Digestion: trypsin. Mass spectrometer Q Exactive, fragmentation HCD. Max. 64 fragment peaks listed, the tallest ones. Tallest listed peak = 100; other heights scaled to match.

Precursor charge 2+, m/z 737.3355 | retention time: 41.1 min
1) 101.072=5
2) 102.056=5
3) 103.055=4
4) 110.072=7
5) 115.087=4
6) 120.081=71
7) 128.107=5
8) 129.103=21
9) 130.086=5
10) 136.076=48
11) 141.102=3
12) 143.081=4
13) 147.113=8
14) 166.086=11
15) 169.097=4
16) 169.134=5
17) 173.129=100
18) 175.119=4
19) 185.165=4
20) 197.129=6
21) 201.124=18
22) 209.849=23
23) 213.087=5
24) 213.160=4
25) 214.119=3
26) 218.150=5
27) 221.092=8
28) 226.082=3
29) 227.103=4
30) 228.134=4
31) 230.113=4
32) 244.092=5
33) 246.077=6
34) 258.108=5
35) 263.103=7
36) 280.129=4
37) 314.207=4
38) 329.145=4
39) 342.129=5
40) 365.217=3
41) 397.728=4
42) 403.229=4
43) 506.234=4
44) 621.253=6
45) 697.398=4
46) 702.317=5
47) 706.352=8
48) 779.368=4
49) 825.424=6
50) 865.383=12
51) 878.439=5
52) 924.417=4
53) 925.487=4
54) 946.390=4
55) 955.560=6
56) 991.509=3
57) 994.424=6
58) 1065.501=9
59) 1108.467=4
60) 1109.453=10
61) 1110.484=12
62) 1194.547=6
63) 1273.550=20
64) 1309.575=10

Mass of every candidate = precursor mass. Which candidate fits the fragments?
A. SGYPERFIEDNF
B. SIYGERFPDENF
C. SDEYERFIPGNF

B
Ion matches (b and y): 3 for A, 10 for B and 3 for C.

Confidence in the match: firm
Fragment annotation: 173.129 a2; 120.081 immonium F; 136.076 immonium Y; 1273.550 y10; 201.124 b2; 1110.484 y9; 166.086 y1; 1065.501 b9; 221.092 YG internal; 706.352 b6; 263.103 y2-NH3; 1194.547 b10; 621.253 y5; 102.056 immonium E; 213.087 PD internal; 342.129 PDE internal; 244.092 EN internal; 280.129 y2; 924.417 y7; 506.234 YGER internal; 226.082 EN-H2O internal